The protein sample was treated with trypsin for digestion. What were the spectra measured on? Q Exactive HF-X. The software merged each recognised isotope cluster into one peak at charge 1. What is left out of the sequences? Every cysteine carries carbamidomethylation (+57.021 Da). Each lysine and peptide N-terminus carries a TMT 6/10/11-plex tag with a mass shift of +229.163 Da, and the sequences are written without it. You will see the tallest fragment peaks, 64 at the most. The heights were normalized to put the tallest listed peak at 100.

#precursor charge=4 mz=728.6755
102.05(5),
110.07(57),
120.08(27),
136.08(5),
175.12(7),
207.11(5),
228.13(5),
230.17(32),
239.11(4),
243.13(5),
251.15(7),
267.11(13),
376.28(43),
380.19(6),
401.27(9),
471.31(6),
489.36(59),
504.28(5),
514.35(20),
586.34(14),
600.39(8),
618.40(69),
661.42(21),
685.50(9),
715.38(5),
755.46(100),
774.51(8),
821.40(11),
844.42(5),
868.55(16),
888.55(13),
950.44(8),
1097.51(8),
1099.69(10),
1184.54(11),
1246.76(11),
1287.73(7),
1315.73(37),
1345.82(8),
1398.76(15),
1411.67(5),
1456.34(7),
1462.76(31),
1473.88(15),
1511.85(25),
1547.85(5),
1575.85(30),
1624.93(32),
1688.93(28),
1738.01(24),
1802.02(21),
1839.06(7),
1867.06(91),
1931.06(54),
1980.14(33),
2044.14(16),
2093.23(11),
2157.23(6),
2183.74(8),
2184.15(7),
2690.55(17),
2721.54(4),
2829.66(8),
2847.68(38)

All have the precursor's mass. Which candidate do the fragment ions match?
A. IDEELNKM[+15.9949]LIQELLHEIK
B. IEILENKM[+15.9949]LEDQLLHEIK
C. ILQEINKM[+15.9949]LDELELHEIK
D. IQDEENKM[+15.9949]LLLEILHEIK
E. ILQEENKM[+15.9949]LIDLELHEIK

Choice D (IQDEENKM[+15.9949]LLLEILHEIK).

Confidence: confident
Identified fragments: 102.05 [Imm-E], 110.07 [Imm-H], 230.17 [tag ion], 239.11 [int. HE-CO], 243.13 [int. LE], 251.15 [int. LH], 267.11 [int. HE], 376.28 [y1], 380.19 [int. LHE], 471.31 [b2], 489.36 [y2], 586.34 [b3], 600.39 [y3-H2O], 618.40 [y3], 715.38 [b4], 755.46 [y4], 844.42 [b5], 868.55 [y5], 1287.73 [a7], 1315.73 [b7], 1398.76 [b8-CH4SO], 1456.34 [p++], 1462.76 [b8], 1511.85 [b9-CH4SO], 1547.85 [a9], 1575.85 [b9], 1624.93 [b10-CH4SO], 1688.93 [b10], 1738.01 [b11-CH4SO], 1802.02 [b11], 1867.06 [b12-CH4SO], 1931.06 [b12], 1980.14 [b13-CH4SO], 2044.14 [b13], 2093.23 [b14-CH4SO], 2157.23 [b14]